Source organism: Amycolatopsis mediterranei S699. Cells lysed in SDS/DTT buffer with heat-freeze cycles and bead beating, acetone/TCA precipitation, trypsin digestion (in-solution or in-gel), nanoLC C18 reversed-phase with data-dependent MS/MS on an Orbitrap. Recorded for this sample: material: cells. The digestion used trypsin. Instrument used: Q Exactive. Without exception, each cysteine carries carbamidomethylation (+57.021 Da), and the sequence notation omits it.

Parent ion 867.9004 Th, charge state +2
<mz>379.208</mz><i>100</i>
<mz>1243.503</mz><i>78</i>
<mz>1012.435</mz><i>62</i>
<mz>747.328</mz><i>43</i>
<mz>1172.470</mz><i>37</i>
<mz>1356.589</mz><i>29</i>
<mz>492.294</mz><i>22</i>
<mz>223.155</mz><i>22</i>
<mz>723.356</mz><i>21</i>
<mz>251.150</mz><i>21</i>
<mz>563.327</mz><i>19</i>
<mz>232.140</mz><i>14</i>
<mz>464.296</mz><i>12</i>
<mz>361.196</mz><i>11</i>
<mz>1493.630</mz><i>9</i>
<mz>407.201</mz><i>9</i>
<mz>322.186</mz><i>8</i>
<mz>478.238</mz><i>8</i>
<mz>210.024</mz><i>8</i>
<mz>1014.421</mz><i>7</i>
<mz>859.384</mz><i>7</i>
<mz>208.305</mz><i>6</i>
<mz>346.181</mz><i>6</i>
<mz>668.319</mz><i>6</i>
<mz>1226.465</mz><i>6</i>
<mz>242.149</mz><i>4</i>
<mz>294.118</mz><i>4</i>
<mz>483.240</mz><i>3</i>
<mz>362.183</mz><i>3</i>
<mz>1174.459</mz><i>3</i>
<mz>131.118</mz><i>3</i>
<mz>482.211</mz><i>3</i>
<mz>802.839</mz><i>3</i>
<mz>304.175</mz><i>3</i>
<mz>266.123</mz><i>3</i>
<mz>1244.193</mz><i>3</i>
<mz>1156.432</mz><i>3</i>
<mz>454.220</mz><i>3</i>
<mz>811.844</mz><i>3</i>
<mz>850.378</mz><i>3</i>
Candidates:
1. LQHIACPSCGQHNGR (99%)
Chemical formula: C69H111N27O22S2; Theoretical neutral mass: 1733.7838 Da; Matched intensity: 89%; Backbone bonds with an ion: 10 of 14; Protein match: Large ribosomal subunit protein bL32 (rpmF, A0A9R0NTH6); Residues: 40-54; Organism: Amycolatopsis mediterranei; Observed mass: 1733.786 Da; Order not fixed by the main ion series: L1-Q2, P7-S8, G10-Q11, G14-R15
Matched peaks: 232.140 -> y2, 346.181 -> y3, 483.240 -> y4, 668.319 -> y6, 1012.435 -> y9, 1172.470 -> y10, 1243.503 -> y11, 1356.589 -> y12, 1493.630 -> y13, 747.328 -> y13^2, 242.149 -> b2, 379.208 -> b3, 492.294 -> b4, 563.327 -> b5, 723.356 -> b6, 454.220 -> b8^2, 1226.465 -> y11-NH3, 802.839 -> y14-NH3^2, 361.196 -> b3-H2O, 362.183 -> b3-NH3, 464.296 -> a4, 859.384 -> p-NH3^2, 223.155 -> int. HI-CO, 251.150 -> int. HI, 266.123 -> int. QH, 322.186 -> int. HIA